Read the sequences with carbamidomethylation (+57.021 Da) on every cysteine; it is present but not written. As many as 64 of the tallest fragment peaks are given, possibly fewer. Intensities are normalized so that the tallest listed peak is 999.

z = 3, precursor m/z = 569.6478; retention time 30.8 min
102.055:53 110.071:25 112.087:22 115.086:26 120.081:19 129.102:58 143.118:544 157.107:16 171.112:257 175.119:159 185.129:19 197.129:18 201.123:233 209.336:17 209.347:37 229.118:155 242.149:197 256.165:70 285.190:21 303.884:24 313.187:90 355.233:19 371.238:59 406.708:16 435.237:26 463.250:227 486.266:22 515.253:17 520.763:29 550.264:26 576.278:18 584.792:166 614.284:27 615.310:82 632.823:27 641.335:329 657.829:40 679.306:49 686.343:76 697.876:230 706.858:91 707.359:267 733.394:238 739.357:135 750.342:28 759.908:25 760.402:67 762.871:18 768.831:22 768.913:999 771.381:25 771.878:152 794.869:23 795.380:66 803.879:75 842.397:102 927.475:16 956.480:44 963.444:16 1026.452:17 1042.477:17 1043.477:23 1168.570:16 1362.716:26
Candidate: AVAAIIQDIHSQRER
Confidence: 0.99
Modifications: none; Molecular formula: C72H123N25O23; Monoisotopic mass: 1705.9224 Da; Intensity explained: 72%; Backbone bonds with an ion: 9 of 14; Protein: RNA-binding protein 20 (RBM20, Q5T481); Position in protein: 605-619; Neutral mass: 1705.922 Da
Labelled peaks:
768.913 → y13²⁺
143.118 → a2
641.335 → y10²⁺
171.112 → b2
733.394 → y12²⁺
201.123 → internal-DI-CO
697.876 → y11²⁺
463.250 → y7²⁺
242.149 → b3
584.792 → y9²⁺
175.119 → y1
229.118 → internal-DI
313.187 → b4
256.165 → internal-AAI
760.402 → y13-NH3²⁺
795.380 → y6-NH3
102.055 → imm. E
520.763 → y8²⁺
632.823 → y10-NH3²⁺
759.908 → y13-H2O²⁺
110.071 → imm. H
112.087 → imm. R-NH3
285.190 → a4
355.233 → internal-IIQ
185.129 → internal-AI
576.278 → y9-NH3²⁺
157.107 → y1-H2O
406.708 → y6²⁺
1168.570 → y9

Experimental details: Species: Homo sapiens. Recorded for this sample: material: right atrium biopsy; clinical group: mitral valve regurgitation; fraction: 12. Protein cleavage by trypsin. Instrument and fragmentation method: Q Exactive, HCD.